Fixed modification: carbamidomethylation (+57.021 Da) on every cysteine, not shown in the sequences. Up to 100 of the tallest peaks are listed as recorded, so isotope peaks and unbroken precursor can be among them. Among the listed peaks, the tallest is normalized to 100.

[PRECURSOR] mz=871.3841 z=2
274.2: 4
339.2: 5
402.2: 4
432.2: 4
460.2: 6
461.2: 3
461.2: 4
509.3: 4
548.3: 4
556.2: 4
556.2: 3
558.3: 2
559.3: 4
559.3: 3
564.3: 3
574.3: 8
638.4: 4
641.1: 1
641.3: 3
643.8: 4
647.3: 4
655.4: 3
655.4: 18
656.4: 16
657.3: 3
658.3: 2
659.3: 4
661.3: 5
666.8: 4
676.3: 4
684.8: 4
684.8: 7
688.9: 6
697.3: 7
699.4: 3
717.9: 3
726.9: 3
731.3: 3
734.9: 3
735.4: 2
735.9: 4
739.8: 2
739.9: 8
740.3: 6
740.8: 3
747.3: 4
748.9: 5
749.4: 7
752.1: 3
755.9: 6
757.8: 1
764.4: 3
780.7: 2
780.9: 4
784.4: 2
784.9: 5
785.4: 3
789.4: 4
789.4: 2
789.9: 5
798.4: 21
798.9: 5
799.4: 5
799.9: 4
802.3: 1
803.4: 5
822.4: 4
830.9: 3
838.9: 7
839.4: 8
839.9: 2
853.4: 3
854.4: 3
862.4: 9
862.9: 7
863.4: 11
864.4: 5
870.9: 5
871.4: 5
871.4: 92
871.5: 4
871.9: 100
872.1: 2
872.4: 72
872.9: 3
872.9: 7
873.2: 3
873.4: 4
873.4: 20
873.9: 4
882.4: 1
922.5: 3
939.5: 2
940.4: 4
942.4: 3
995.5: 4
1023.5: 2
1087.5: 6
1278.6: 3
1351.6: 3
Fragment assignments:
mz,ion
558.3,y5
655.4,y6
802.3,y7
939.5,y8
734.9,y13^2+
274.2,b2
460.2,b4
574.3,b5
803.4,b7
940.4,b8
1087.5,b9
684.8,b12^2+
798.4,b14^2+
638.4,y6-17
784.4,y7-18
556.2,b5-18
1351.6,b12-17
432.2,a4
647.3,a6
862.4,prec-18^2+
First choice: WSGENTQHM(ox)PPSQVQ, probability 99%
Mods: oxidation on M9; Error: +0.6 ppm; Matched intensity: 16%; Cleavages seen: 9 of 14; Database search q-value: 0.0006; From protein: Uncharacterized transporter YBR287W (YBR287W, P38355); Precursor neutral mass: 1740.754 Da; Order not fixed by the main ion series: W1-S2, G3-E4, T6-Q7, P11-S12, Q13-V14

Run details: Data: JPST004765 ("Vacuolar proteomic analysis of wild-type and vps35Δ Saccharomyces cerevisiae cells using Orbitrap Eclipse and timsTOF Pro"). Sample species: Saccharomyces cerevisiae. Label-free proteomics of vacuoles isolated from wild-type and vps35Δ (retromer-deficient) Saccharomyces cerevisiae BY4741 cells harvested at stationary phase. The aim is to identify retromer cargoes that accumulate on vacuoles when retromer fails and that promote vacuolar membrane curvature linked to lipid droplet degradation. Experimental condition: strain: BY4741; material: isolated vacuoles; genotype: wild type; time: stationary phase. Peptides were produced with trypsin as the protease. Expect fragment mass errors of up to 0.5 m/z.